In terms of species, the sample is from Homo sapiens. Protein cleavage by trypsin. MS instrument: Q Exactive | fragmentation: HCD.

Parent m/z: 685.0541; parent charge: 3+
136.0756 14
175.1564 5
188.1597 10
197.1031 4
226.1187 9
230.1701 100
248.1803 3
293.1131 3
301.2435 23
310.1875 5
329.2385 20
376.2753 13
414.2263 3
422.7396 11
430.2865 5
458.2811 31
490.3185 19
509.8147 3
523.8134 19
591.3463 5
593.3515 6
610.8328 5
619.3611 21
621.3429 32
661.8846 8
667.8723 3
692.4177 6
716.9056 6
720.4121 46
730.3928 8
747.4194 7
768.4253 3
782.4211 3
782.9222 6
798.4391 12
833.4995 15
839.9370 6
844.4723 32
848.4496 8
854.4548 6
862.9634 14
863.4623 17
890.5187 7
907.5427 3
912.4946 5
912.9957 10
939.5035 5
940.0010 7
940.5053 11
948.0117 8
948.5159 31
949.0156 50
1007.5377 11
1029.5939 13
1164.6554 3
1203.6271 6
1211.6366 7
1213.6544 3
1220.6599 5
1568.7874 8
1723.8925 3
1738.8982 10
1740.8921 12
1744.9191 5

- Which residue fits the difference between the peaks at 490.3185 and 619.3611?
  Taking the difference yields 129.0426, in agreement with glutamate (E), residue mass 129.0426.

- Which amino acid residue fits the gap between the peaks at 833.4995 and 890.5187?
  Subtraction gives 57.0192, which matches the residue mass of glycine (G) (57.0215).

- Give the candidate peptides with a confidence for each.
  (+229.16)-VEYVIGRYPQENK(+229.16)
Estimated confidence: 0.99
Runners-up: nothing close

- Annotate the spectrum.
  136.0756 -> immonium Y; 226.1187 -> int. PQ; 230.1701 -> whole tag; 293.1131 -> int. EY; 301.2435 -> a1+; 310.1875 -> y3++; 329.2385 -> b1+; 376.2753 -> y1+; 414.2263 -> y5-NH3++; 422.7396 -> y5++; 430.2865 -> a2+; 458.2811 -> b2+; 490.3185 -> y2+; 523.8134 -> b7++; 593.3515 -> a3+; 610.8328 -> y8++; 619.3611 -> y3+; 621.3429 -> b3+; 692.4177 -> a4+; 716.9056 -> y10++; 720.4121 -> b4+; 730.3928 -> y4-NH3+; 747.4194 -> y4+; 782.4211 -> b11++; 798.4391 -> y11++; 833.4995 -> b5+; 844.4723 -> y5+; 854.4548 -> y12-NH3++; 862.9634 -> y12++; 863.4623 -> y12++ 13C; 890.5187 -> b6+; 1007.5377 -> y6+; 1029.5939 -> b7-NH3+; 1203.6271 -> y8-NH3+; 1220.6599 -> y8+

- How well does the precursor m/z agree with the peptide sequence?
  The computed m/z is 685.0543; the error is therefore -0.2 ppm.

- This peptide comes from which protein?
  Coagulation factor XIII A chain (F13A1, P00488), residues 102 to 114.

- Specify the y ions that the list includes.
  y1, y2, y3, y4, y5, y6, y8, y10, y11 and y12.